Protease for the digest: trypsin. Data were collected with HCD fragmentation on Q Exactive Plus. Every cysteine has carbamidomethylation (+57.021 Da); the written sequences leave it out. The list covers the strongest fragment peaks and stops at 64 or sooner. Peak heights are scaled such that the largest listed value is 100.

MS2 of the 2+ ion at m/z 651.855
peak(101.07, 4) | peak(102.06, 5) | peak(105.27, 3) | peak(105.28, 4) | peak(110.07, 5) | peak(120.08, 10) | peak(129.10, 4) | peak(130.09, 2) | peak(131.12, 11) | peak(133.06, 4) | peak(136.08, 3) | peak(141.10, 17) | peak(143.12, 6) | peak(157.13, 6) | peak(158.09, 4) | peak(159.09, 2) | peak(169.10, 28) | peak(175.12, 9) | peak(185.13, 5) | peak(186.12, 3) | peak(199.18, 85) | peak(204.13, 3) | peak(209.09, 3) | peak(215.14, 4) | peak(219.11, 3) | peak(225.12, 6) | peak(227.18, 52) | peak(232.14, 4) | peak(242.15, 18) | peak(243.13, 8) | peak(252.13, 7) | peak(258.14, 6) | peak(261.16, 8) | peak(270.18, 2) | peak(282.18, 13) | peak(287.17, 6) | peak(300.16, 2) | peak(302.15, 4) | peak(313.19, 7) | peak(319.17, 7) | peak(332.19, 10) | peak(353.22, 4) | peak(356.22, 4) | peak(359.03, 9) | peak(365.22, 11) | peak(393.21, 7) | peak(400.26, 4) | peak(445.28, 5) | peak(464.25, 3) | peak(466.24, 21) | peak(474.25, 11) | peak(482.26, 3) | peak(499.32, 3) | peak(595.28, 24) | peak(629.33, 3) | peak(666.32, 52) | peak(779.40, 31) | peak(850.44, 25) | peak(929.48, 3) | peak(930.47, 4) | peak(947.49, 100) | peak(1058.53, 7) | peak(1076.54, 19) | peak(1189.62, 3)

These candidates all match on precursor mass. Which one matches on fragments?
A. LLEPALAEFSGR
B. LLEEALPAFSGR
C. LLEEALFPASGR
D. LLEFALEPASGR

A, which is LLEPALAEFSGR.

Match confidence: very high
Labelled peaks: y1 +R 175.12; y2 +G 232.14; y3 +S 319.17; y4 +F 466.24; y5 +E 595.28; y6 +A 666.32; y7 +L 779.40; y8 +A 850.44; y9 +P 947.49; y9++ 474.25; y10 +E 1076.54; y11 +L 1189.62; b2 +LL 227.18; b3 +E 356.22; y1-NH3 158.09; y3-NH3 302.15; y9-H2O 929.48; y9-NH3 930.47; y10-H2O 1058.53; a2 199.18; PA-CO internal 141.10; AL-CO internal 157.13; PA internal 169.10; AL internal 185.13; LE-CO internal 215.14; LE-H2O internal 225.12; LE internal 243.13; PAL internal 282.18; PALA internal 353.22; PALAE internal 482.26; PALAEF internal 629.33; E immonium 102.06; F immonium 120.08